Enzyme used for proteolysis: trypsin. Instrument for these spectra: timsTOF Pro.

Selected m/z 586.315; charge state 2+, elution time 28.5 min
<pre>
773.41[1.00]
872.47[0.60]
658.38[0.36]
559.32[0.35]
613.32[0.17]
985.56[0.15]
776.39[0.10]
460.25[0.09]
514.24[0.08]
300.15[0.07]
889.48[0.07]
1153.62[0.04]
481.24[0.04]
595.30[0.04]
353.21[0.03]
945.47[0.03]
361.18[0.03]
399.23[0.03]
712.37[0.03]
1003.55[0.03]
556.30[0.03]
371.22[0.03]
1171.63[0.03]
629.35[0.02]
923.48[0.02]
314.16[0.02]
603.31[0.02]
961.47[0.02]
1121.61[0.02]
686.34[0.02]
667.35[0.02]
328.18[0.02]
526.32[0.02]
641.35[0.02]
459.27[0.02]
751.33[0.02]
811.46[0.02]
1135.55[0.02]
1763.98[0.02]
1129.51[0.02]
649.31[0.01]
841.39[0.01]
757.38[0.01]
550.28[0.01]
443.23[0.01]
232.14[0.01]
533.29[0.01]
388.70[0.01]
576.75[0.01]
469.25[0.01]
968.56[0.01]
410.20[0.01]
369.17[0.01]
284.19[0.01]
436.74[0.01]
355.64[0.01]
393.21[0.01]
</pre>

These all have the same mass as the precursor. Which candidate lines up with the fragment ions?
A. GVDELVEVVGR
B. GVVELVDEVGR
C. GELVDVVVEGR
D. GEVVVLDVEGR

C fits best.

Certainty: very high
Peak identities: 232.14 y2; 361.18 y3; 460.25 y4; 559.32 y5; 658.38 y6; 773.41 y7; 872.47 y8; 436.74 y8²⁺; 985.56 y9; 300.15 b3; 514.24 b5; 613.32 b6; 712.37 b7; 811.46 b8; 443.23 y4-NH3; 641.35 y6-NH3; 968.56 y9-NH3; 595.30 b6-H2O; 328.18 int LVD